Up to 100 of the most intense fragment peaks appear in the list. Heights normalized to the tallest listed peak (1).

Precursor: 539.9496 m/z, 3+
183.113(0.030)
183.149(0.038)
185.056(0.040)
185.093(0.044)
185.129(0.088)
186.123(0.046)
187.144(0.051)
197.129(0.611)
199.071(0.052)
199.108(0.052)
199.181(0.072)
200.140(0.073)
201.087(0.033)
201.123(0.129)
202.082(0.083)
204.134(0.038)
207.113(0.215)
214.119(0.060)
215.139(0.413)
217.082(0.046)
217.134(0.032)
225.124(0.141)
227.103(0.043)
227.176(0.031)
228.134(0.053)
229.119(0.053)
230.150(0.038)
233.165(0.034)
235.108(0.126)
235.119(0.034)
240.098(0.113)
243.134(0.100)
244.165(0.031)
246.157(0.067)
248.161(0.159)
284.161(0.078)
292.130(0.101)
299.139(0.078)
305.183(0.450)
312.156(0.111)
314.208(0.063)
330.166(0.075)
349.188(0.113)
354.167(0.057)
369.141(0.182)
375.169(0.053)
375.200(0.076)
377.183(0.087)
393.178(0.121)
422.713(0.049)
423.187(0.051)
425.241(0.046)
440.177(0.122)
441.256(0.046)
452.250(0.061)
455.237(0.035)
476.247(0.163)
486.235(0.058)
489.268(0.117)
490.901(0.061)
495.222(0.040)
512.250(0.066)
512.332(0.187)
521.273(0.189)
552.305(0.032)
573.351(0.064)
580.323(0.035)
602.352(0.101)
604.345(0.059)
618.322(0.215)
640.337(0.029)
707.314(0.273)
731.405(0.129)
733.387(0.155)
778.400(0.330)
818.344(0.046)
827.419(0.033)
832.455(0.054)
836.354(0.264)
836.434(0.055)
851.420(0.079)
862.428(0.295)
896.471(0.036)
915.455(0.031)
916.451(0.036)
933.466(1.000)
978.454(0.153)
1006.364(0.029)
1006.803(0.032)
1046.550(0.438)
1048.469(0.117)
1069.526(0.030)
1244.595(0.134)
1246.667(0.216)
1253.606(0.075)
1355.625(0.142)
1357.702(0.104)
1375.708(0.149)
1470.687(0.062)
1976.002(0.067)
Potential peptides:
#1 EIESLIAEETNNKK (prob. 99%)
Elemental formula: C68H116N18O27; Precursor mass error: +0.8 ppm; Share of listed intensity explained: 31%; Source protein: Structural maintenance of chromosomes protein 3 (SMC3, P47037); Location: 897-910; Order taken from the database: E1-I2, T10-K14
Identified fragments: y8 (933.466), y9 (1046.550), a2 (215.139), y7 (862.428), y11 (1246.667), y6 (733.387), y12 (1375.708), b2-H2O (225.124), internal IES-H2O (312.156), y12-H2O (1357.702), b2 (243.134), internal IES (330.166), internal SLI (314.208), y5 (604.345), b3-H2O (354.167), y7-H2O²⁺ (422.713), y8-H2O isotope (916.451), y10²⁺ (580.323), y8-H2O (915.455)

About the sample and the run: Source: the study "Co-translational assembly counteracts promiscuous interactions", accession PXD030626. The sample derives from Saccharomyces cerevisiae. Sample details: material: affinity pull-down eluate. Cleavage enzyme: trypsin. For these measurements the instrument was Orbitrap Fusion Lumos. The software merged each recognised isotope cluster into one peak at charge 1.